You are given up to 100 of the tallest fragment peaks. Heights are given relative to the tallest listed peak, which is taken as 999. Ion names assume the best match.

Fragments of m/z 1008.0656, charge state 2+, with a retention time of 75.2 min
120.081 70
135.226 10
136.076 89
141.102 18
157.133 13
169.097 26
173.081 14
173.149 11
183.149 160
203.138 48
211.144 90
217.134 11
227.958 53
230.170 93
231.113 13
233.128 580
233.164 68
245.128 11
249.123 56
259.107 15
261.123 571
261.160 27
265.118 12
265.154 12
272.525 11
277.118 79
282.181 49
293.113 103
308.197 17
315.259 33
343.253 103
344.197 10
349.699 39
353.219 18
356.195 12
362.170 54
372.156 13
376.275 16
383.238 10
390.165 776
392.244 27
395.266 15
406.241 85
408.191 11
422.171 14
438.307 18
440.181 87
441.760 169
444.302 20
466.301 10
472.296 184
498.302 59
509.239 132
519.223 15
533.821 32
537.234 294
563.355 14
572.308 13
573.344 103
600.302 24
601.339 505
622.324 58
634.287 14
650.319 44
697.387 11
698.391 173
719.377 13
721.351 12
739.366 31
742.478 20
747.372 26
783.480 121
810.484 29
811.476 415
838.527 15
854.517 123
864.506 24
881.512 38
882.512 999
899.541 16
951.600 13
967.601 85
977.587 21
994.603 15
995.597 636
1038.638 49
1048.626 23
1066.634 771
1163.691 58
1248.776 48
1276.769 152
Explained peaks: 120.081 -> imm(F) | 136.076 -> imm(Y) | 141.102 -> int(AP-CO) | 169.097 -> int(AP) | 183.149 -> int(PI-CO) | 203.138 -> y2 | 211.144 -> int(PI) | 230.170 -> cleaved tag | 233.128 -> int(PY-CO) | 233.164 -> int(FI-CO) | 249.123 -> int(EF-CO) | 259.107 -> int(EF-H2O) | 261.123 -> int(PY) | 261.160 -> int(FI) | 265.118 -> int(YE-CO) | 277.118 -> int(EF) | 282.181 -> int(PIA) | 293.113 -> int(YE) | 308.197 -> int(PIP) | 315.259 -> a1 | 343.253 -> b1 | 353.219 -> int(ALAP) | 372.156 -> int(PYE-H2O) | 390.165 -> int(PYE) | 395.266 -> int(PIAL) | 422.171 -> int(YEF-H2O) | 440.181 -> int(YEF) | 444.302 -> a2 | 466.301 -> int(PIALA) | 472.296 -> b2 | 537.234 -> int(PYEF) | 563.355 -> int(PIALAP) | 573.344 -> a3 | 600.302 -> int(PIPYE) | 601.339 -> b3 | 650.319 -> int(PYEFI) | 698.391 -> b4 | 721.351 -> y6-H2O | 739.366 -> y6 | 747.372 -> int(PIPYEF) | 783.480 -> a5 | 811.476 -> b5 | 854.517 -> a6 | 864.506 -> b6-H2O | 882.512 -> b6 | 967.601 -> a7 | 977.587 -> b7-H2O | 995.597 -> b7 | 1038.638 -> a8 | 1048.626 -> b8-H2O | 1066.634 -> b8 | 1163.691 -> b9 | 1248.776 -> a10 | 1276.769 -> b10
Potential peptides:
1. [+229.1629]-LEEPIALAPIPYEFIA	99%
Mods: a TMT 6/10/11-plex tag on the N-terminus
Chemical formula: C95[13C]4H152N17[15N]O26
Calculated mass: 2014.1230 Da
Explained intensity: 88%
Cleavages seen: 11 of 15
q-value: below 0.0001
Taxon: Drosophila melanogaster
Order not fixed by the main ion series: P11-F14, I15-A16

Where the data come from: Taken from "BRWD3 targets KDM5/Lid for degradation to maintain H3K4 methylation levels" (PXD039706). The analysed material came from Drosophila melanogaster. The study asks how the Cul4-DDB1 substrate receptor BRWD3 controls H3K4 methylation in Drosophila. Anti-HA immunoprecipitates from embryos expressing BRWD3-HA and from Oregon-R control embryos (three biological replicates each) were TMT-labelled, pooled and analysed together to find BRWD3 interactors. Conditions of this sample: material: embryos; time: 18-24 h after egg laying; extract: anti-HA immunoprecipitation; mixed conditions: BRWD3-HA IP and Oregon-R control IP, 3 replicates each. The proteins were cleaved with trypsin. Spectra were acquired by HCD fragmentation; the instrument was Orbitrap Fusion.